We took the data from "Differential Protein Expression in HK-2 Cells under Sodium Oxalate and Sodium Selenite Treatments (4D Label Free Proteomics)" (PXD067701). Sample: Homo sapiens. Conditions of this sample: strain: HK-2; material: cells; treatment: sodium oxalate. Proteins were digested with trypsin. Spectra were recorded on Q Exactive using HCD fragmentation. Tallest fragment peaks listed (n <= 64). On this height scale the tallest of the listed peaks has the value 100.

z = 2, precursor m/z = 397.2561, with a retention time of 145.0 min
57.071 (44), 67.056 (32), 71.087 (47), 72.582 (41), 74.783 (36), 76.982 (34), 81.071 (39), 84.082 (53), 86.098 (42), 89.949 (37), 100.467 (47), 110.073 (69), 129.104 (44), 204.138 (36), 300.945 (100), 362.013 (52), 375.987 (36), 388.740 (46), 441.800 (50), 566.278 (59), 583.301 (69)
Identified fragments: Imm-K-NH3 (84.08), y1-H2O (129.10), y2 (204.14), prec-NH3++ (388.74)
ID: KVKAYGK (0.60)
Neutral mass: 792.498 Da